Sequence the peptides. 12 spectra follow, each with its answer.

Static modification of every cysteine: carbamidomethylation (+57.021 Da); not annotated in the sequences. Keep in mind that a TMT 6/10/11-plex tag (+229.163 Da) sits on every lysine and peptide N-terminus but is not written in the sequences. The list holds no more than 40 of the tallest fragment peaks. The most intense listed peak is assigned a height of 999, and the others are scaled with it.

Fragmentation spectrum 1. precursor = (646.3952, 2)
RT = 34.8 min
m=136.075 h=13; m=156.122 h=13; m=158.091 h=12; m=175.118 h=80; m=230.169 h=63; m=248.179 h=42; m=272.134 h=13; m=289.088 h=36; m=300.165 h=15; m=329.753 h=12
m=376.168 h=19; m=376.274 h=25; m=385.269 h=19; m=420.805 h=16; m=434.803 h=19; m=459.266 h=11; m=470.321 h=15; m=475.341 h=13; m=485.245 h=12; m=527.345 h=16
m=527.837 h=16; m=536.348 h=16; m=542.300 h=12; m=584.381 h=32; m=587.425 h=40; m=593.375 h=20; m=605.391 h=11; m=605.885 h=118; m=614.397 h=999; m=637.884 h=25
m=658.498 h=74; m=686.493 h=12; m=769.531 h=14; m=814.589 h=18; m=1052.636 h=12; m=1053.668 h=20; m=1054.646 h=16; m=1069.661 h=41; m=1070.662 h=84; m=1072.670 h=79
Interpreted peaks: 175.118 = y1, 459.266 = y4, 587.425 = b1, 686.493 = b2, 158.091 = y1-17, 272.134 = y2-17, 542.300 = y5-64, 769.531 = b3-64, 658.498 = a2, 614.397 = precursor-64^2, 637.884 = precursor-17^2, 230.169 = intact tag
Best candidate: KVM[+15.9949]VANR (prob. 0.90)
Calculated mass: 1290.7848 Da; Matched intensity: 64%; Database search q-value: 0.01; Order not shown by the fragments: V4-N6

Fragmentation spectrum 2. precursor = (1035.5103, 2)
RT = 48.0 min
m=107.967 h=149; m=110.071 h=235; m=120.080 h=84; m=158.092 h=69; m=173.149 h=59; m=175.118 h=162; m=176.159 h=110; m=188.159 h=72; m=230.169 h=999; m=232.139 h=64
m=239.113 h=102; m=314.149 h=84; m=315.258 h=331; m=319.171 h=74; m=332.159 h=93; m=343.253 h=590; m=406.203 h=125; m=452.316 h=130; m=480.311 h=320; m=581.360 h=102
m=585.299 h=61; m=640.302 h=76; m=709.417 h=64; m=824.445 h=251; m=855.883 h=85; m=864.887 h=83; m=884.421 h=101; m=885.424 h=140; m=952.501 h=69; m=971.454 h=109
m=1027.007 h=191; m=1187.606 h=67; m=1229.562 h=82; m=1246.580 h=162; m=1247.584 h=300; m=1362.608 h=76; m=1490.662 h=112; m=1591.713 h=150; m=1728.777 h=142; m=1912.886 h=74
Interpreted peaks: 175.118 = y1, 232.139 = y2, 319.171 = y3, 406.203 = y4, 640.302 = y6, 884.421 = y8, 971.454 = y9, 1246.580 = y11, 343.253 = b1, 480.311 = b2, 581.360 = b3, 709.417 = b4, 824.445 = b5, 952.501 = b6, 158.092 = y1-17, 1229.562 = y11-17, 855.883 = y15-17^2, 315.258 = a1, 452.316 = a2, 1027.007 = precursor-17^2, 239.113 = internal-HT, 314.149 = internal-FSP-18, 332.159 = internal-FSP, 110.071 = imm(H), 120.080 = imm(F), 230.169 = intact tag
Best candidate: LHTQDQFSPFSFSSGR (prob. 0.99)
Calculated mass: 2069.0169 Da; Matched intensity: 75%; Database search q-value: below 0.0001; Order not shown by the fragments: P9-F10, S11-F12

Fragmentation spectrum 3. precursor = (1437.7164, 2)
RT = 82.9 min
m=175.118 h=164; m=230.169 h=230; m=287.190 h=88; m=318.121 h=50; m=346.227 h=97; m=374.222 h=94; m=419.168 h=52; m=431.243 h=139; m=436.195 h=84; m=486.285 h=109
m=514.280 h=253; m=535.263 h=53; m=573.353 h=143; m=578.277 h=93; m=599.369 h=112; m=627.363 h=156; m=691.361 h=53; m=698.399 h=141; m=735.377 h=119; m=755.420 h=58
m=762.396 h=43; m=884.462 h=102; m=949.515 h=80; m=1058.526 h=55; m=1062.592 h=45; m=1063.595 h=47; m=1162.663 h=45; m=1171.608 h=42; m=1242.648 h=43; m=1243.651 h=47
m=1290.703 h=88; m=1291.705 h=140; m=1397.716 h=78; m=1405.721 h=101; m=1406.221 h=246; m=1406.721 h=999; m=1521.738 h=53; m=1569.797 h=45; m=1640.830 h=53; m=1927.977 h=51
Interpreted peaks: 175.118 = y1, 436.195 = y3, 535.263 = y4, 735.377 = y6, 949.515 = y8, 1062.592 = y9, 1290.703 = y11, 1405.721 = y12, 287.190 = b1, 374.222 = b2, 431.243 = b3, 578.277 = b4, 691.361 = b5, 762.396 = b6, 318.121 = y2-17, 419.168 = y3-17, 514.280 = b4-64, 627.363 = b5-64, 698.399 = b6-64, 755.420 = b7-64, 884.462 = b8-64, 1058.526 = b10-64, 1171.608 = b11-64, 1242.648 = b12-64, 346.227 = a2, 230.169 = intact tag, 1063.595 = y9 iso1, 1243.651 = b12-64 iso1
Best candidate: GSGM[+15.9949]IAGESSLAYDEVITISLVTCR (prob. 0.99)
Calculated mass: 2873.4354 Da; Matched intensity: 56%; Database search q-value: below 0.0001; Order not shown by the fragments: G7-Y13, E15-V16, T18-I19, S20-L21, T23-C24

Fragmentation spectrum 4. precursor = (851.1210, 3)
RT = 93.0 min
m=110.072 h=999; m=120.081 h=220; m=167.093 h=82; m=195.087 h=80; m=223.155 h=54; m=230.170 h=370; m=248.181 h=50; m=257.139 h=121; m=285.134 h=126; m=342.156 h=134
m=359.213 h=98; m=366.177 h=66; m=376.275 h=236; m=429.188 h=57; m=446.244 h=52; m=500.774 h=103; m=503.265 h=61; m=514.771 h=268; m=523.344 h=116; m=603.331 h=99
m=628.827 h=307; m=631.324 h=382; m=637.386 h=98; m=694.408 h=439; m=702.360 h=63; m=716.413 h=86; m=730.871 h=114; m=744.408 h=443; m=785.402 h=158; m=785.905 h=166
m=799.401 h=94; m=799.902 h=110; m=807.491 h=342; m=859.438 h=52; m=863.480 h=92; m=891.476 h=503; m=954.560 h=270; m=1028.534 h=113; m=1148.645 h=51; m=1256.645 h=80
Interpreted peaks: 376.275 = y1, 523.344 = y2, 637.386 = y3, 694.408 = y4, 807.491 = y5, 954.560 = y6, 1148.645 = y8, 359.213 = b1, 446.244 = b2, 503.265 = b3, 631.324 = b4, 744.408 = b5, 891.476 = b6, 1028.534 = b7, 514.771 = b7^2, 1256.645 = b9, 628.827 = b9^2, 702.360 = b10^2, 730.871 = b11^2, 799.401 = b12^2, 603.331 = a4, 716.413 = a5, 863.480 = a6, 167.093 = internal-GH-28, 195.087 = internal-GH, 257.139 = internal-FH-28, 285.134 = internal-FH, 342.156 = internal-FGH, 366.177 = internal-HID, 110.072 = imm(H), 120.081 = imm(F), 230.170 = intact tag, 799.902 = b12^2 iso1
Best candidate: ESGQLFHIDFGHFLGNFK (prob. 0.99)
Calculated mass: 2550.3425 Da; Matched intensity: 91%; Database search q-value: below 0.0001; Order not shown by the fragments: I8-D9

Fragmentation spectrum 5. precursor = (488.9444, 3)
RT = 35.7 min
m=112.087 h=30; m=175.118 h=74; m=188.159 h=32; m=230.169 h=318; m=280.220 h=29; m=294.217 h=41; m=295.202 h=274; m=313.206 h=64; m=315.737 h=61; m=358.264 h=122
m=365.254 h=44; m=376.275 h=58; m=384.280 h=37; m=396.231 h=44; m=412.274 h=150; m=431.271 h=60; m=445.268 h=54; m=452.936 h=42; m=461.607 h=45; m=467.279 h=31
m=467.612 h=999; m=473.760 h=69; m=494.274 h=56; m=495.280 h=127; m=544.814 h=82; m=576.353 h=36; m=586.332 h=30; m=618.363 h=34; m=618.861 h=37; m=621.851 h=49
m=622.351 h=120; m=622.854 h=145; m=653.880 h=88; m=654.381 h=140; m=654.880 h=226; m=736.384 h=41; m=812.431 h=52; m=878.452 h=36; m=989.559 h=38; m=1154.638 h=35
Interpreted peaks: 175.118 = y1, 295.202 = y3^2, 396.231 = y5^2, 989.559 = y7, 495.280 = y7^2, 544.814 = y8^2, 412.274 = b2-64, 812.431 = b6-64, 467.612 = precursor-64^3, 112.087 = imm(R-17), 230.169 = intact tag
Best candidate: M[+15.9949]VPTSDKGR (prob. 0.99)
Calculated mass: 1463.8172 Da; Matched intensity: 54%; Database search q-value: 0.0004; Order not shown by the fragments: P3-T4, S5-D6, K7-G8

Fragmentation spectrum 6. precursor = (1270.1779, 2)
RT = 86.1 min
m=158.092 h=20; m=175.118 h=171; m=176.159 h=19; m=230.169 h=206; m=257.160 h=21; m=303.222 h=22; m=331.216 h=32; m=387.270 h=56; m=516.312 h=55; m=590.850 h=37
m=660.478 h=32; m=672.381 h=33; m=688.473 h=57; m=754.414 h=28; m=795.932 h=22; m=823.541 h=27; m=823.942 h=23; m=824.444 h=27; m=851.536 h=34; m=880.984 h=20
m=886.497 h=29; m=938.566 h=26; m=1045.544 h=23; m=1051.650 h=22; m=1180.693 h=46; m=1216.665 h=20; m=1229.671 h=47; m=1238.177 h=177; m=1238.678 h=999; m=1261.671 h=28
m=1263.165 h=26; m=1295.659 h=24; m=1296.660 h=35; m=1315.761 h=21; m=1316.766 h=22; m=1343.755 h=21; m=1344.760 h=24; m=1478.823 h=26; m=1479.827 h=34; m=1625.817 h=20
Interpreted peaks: 175.118 = y1, 387.270 = y3, 516.312 = y4, 886.497 = y8, 331.216 = b1, 688.473 = b2, 851.536 = b3, 938.566 = b4, 1051.650 = b5, 1180.693 = b6, 1343.755 = b7, 158.092 = y1-17, 257.160 = y2-17, 1295.659 = y11-64, 303.222 = a1, 660.478 = a2, 823.541 = a3, 1315.761 = a7, 1238.177 = precursor-64^2, 1261.671 = precursor-17^2, 230.169 = intact tag, 1296.660 = y11-64 iso1, 1316.766 = a7 iso1, 1344.760 = b7 iso1
Best candidate: TKYSLEYYM[+15.9949]GLAEELVR (prob. 0.99)
Calculated mass: 2538.3446 Da; Matched intensity: 46%; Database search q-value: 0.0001; Order not shown by the fragments: Y8-M9, G10-E13, L15-V16

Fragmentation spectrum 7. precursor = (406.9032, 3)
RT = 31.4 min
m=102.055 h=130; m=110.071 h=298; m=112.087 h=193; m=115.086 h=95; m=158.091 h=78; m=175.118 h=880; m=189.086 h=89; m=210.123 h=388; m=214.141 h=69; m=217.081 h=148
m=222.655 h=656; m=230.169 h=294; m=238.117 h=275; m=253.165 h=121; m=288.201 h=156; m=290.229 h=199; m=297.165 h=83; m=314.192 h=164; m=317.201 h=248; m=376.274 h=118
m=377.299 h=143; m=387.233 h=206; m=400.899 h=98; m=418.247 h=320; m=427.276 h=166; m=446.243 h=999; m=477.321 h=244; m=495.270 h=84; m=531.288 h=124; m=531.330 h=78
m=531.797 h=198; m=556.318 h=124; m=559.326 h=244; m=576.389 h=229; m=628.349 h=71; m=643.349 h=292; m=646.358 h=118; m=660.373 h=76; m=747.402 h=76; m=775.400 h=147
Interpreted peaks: 175.118 = y1, 222.655 = y3^2, 660.373 = y5, 387.233 = y6^2, 317.201 = b1, 446.243 = b2, 559.326 = b3, 646.358 = b4, 775.400 = b5, 158.091 = y1-17, 314.192 = y2-17, 427.276 = y3-17, 214.141 = y3-17^2, 556.318 = y4-17, 643.349 = y5-17, 628.349 = b4-18, 418.247 = a2, 531.330 = a3, 747.402 = a5, 400.899 = precursor-18^3, 189.086 = internal-SE-28, 217.081 = internal-SE, 102.055 = imm(E), 112.087 = imm(R-17), 230.169 = intact tag
Best candidate: SEISELRR (prob. 0.90)
Calculated mass: 1217.6931 Da; Matched intensity: 68%; Order not shown by the fragments: L6-R7

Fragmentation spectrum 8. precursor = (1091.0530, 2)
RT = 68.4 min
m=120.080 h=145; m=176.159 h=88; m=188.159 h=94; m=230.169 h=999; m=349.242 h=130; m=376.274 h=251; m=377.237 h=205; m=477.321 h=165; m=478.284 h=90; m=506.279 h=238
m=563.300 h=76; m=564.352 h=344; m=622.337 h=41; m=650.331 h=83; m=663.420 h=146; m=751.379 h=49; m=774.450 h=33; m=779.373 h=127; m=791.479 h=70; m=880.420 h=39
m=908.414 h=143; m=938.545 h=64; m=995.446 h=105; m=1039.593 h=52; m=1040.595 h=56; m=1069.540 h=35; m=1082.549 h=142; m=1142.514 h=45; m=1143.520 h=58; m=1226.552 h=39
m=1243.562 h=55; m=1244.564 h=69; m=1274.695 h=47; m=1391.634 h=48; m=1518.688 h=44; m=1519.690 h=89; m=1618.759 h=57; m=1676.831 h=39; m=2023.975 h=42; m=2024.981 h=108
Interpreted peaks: 376.274 = y1, 477.321 = y2, 564.352 = y3, 663.420 = y4, 791.479 = y5, 938.545 = y6, 1039.593 = y7, 377.237 = b1, 506.279 = b2, 563.300 = b3, 650.331 = b4, 779.373 = b5, 908.414 = b6, 995.446 = b7, 1142.514 = b8, 1243.562 = b9, 1518.688 = b11, 774.450 = y5-17, 349.242 = a1, 478.284 = a2, 622.337 = a4, 751.379 = a5, 880.420 = a6, 1082.549 = precursor-17^2, 120.080 = imm(F), 230.169 = intact tag, 1040.595 = y7 iso1, 1143.520 = b8 iso1, 1244.564 = b9 iso1
Best candidate: FEGSEESFTFQVSTK (prob. 0.99)
Calculated mass: 2180.1043 Da; Matched intensity: 86%; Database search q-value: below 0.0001; Order not shown by the fragments: none

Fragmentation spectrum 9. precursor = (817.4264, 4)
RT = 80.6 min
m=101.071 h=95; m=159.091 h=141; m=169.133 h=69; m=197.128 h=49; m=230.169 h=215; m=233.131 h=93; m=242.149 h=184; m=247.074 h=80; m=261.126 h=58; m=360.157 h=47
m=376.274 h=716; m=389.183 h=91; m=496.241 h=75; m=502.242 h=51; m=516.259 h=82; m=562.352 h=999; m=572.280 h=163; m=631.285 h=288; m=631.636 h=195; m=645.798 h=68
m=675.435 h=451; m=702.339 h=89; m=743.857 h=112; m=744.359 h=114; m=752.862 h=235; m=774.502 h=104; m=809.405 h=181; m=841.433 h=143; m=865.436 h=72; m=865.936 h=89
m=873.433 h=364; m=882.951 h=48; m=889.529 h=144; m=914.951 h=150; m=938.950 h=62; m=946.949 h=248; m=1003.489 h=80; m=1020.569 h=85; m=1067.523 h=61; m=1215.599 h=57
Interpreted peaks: 376.274 = y1, 562.352 = y2, 675.435 = y3, 774.502 = y4, 889.529 = y5, 1020.569 = y6, 516.259 = b3, 631.285 = b4, 572.280 = b8^2, 645.798 = b9^2, 702.339 = b10^2, 752.862 = b11^2, 809.405 = b12^2, 873.433 = b13^2, 946.949 = b14^2, 1003.489 = b15^2, 1067.523 = b16^2, 743.857 = b11-18^2, 233.131 = internal-M[+15.9949]L-28, 242.149 = internal-LQ, 247.074 = internal-MD, 261.126 = internal-M[+15.9949]L, 360.157 = internal-LMD, 389.183 = internal-LQM[+15.9949], 101.071 = imm(Q), 159.091 = imm(W), 230.169 = intact tag, 744.359 = b11-18^2 iso1
Best candidate: NGDDLRQDM[+15.9949]LTLQM[+15.9949]IQLMDVLWK (prob. 0.99)
Calculated mass: 3265.6915 Da; Matched intensity: 84%; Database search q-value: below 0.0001; Order not shown by the fragments: N1-D3, L5-D8

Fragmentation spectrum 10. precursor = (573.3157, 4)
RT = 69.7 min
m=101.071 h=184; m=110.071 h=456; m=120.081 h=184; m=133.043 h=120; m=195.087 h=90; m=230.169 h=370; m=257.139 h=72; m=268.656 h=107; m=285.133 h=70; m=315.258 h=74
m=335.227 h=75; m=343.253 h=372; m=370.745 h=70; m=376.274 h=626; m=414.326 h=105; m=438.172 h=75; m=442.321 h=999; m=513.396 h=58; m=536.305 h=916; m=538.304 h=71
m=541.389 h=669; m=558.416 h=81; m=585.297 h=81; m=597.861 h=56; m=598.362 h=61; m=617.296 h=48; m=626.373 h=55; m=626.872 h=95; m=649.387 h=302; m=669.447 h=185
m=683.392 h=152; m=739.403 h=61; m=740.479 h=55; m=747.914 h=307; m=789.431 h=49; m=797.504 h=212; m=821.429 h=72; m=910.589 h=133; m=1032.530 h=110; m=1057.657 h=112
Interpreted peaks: 376.274 = y1, 536.305 = y2, 268.656 = y2^2, 649.387 = y3, 617.296 = y8^2, 343.253 = b1, 442.321 = b2, 541.389 = b3, 669.447 = b4, 740.479 = b5, 797.504 = b6, 910.589 = b7, 1057.657 = b8, 597.861 = b9^2, 626.373 = b10^2, 683.392 = b11^2, 747.914 = b12^2, 821.429 = b13^2, 1032.530 = y7-64, 585.297 = y8-64^2, 739.403 = b12-17^2, 315.258 = a1, 414.326 = a2, 513.396 = a3, 195.087 = internal-HG, 257.139 = internal-FH-28, 285.133 = internal-FH, 438.172 = internal-HGNE, 101.071 = imm(Q), 110.071 = imm(H), 120.081 = imm(F), 133.043 = imm(C(cam)), 230.169 = intact tag, 598.362 = b9^2 iso1
Best candidate: LVVQAGLFHGNEM[+15.9949]LCK (prob. 0.99)
Calculated mass: 2289.2379 Da; Matched intensity: 94%; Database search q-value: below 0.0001; Order not shown by the fragments: none

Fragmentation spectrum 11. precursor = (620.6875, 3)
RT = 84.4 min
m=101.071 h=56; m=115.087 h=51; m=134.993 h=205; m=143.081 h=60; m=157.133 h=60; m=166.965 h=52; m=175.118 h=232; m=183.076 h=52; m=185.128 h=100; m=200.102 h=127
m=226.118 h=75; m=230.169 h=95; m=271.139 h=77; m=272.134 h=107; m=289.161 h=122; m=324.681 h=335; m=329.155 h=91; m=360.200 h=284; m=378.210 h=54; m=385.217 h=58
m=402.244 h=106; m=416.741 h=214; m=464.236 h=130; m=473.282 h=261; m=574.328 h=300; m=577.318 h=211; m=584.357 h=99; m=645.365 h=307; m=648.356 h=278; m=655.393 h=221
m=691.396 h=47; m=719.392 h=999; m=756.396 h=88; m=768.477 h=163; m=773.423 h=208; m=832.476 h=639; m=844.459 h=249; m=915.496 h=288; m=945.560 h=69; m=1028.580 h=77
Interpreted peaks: 175.118 = y1, 289.161 = y2, 402.244 = y3, 473.282 = y4, 574.328 = y5, 645.365 = y6, 773.423 = y7, 844.459 = y8, 915.496 = y9, 1028.580 = y10, 464.236 = b2, 577.318 = b3, 648.356 = b4, 719.392 = b5, 832.476 = b6, 945.560 = b7, 272.134 = y2-17, 385.217 = y3-17, 756.396 = y7-17, 378.210 = y7-18^2, 584.357 = b4-64, 655.393 = b5-64, 768.477 = b6-64, 691.396 = a5, 115.087 = internal-AA-28, 143.081 = internal-AA, 157.133 = internal-LA-28, 185.128 = internal-LA, 200.102 = internal-AQ, 271.139 = internal-AAQ, 101.071 = imm(Q), 230.169 = intact tag
Best candidate: SM[+15.9949]LAALIAAQATALNR (prob. 0.99)
Calculated mass: 1859.0502 Da; Matched intensity: 82%; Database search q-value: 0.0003; Order not shown by the fragments: S1-M2

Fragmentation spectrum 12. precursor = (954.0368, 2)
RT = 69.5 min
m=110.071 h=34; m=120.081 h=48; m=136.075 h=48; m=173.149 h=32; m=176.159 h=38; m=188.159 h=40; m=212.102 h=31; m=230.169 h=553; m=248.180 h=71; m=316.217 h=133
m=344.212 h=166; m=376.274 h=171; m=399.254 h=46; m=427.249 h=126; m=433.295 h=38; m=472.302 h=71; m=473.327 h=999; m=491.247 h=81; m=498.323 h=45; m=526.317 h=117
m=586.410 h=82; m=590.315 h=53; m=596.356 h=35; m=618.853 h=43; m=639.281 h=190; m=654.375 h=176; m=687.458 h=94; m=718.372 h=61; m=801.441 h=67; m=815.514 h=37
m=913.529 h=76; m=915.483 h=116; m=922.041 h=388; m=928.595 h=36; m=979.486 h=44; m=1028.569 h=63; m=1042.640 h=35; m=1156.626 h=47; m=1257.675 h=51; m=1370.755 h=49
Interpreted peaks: 376.274 = y1, 473.327 = y2, 586.410 = y3, 687.458 = y4, 815.514 = y5, 928.595 = y6, 1042.640 = y7, 344.212 = b1, 491.247 = b2, 590.315 = b3, 718.372 = b4, 979.486 = b6, 427.249 = b2-64, 526.317 = b3-64, 654.375 = b4-64, 801.441 = b5-64, 915.483 = b6-64, 1028.569 = b7-64, 1156.626 = b8-64, 1257.675 = b9-64, 1370.755 = b10-64, 316.217 = a1, 922.041 = precursor-64^2, 120.081 = imm(F), 230.169 = intact tag
Best candidate: NM[+15.9949]VQFNLQTLPK (prob. 0.99)
Calculated mass: 1906.0752 Da; Matched intensity: 82%; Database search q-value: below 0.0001; Order not shown by the fragments: none

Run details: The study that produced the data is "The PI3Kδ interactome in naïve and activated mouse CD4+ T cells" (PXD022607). Species: Mus musculus. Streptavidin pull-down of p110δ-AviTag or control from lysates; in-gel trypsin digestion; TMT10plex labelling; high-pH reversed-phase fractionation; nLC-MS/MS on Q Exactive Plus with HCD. Sample details: material: CD4+ T cell blasts; extract: streptavidin affinity purification; mixed: p110δ-AviTag vs control pull-down, unstimulated vs TCR-stimulated. Peptides were generated by digestion with trypsin. Precursors were fragmented using HCD; instrument: Q Exactive Plus.